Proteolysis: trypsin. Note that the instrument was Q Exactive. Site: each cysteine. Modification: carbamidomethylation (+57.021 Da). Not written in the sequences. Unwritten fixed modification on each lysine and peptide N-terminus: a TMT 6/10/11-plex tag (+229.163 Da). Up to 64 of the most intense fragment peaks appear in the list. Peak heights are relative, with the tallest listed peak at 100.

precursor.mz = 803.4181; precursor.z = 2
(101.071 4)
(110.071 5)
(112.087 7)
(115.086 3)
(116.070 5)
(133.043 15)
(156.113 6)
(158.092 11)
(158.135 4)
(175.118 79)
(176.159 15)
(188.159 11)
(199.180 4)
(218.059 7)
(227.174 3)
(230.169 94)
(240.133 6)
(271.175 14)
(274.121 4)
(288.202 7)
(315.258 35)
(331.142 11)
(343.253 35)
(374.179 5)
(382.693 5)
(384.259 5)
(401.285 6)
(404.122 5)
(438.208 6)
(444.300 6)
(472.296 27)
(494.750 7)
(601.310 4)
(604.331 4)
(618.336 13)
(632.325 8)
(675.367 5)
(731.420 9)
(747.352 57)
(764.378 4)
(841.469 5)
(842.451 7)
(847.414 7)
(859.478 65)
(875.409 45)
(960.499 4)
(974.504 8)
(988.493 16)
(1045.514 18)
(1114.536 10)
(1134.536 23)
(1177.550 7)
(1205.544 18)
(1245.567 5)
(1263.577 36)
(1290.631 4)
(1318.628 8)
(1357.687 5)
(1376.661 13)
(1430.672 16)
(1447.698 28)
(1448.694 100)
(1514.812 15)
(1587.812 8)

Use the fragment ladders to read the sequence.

The precursor sits at m/z 803.4181 with charge 2+, so the neutral mass is 1604.822 Da.

y series read C-terminus first; origin at water plus a proton (19.018):
y1 175.118: +156.100 = R
y2 288.202: +113.084 = L/I
y3 401.285: +113.083 = L/I
y5 618.336: +217.051 = a gap (could be C(+57.02) + G, in either order)
y6 731.420: +113.084 = L/I
y7 859.478: +128.058 = Q
y8 974.504: +115.026 = D
y9 1134.536: +160.032 = C(+57.02)
y10 1263.577: +129.041 = E
What remains between the final y ion and the whole peptide (MH+)? 342.25 = L/I with the terminal +229.16

b ions read from the N-terminal end; the starting point is a proton (1.007):
b1 343.253: +342.246 = L/I with the terminal +229.16
b2 472.296: +129.043 = E
b3 632.325: +160.029 = C(+57.02)
b4 747.352: +115.027 = D
b5 875.409: +128.057 = Q
b6 988.493: +113.084 = L/I
b7 1045.514: +57.021 = G
b8 1205.544: +160.030 = C(+57.02)
b9 1318.628: +113.084 = L/I
Final b -> MH+ less water: 269.19 = a gap (could be L/I + R, in either order)

We match the spectrum to IECDQIGCLLR, calculated mass 1604.822 Da. The mass differences alone cannot distinguish L from I.

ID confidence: firm, 99%
Ion assignments: 101.07 -> imm(Q) | 112.09 -> imm(R-NH3) | 133.04 -> imm(C(cam)) | 158.09 -> y(1)-NH3 | 175.12 -> y(1) | 199.18 -> internal LL-CO | 218.06 -> internal GC | 227.17 -> internal LL | 230.17 -> whole tag | 271.18 -> y(2)-NH3 | 274.12 -> internal CL | 288.20 -> y(2) | 315.26 -> a(1) | 331.14 -> internal IGC | 343.25 -> b(1) | 384.26 -> y(3)-NH3 | 401.29 -> y(3) | 404.12 -> internal CDQ | 444.30 -> a(2) | 472.30 -> b(2) | 601.31 -> y(5)-NH3 | 604.33 -> a(3) | 618.34 -> y(5) | 632.33 -> b(3) | 731.42 -> y(6) | 747.35 -> b(4) | 842.45 -> y(7)-NH3 | 847.41 -> a(5) | 859.48 -> y(7) | 875.41 -> b(5) | 960.50 -> a(6) | 974.50 -> y(8) | 988.49 -> b(6) | 1045.51 -> b(7) | 1134.54 -> y(9) | 1177.55 -> a(8) | 1205.54 -> b(8) | 1245.57 -> y(10)-H2O | 1263.58 -> y(10) | 1290.63 -> a(9) | 1318.63 -> b(9)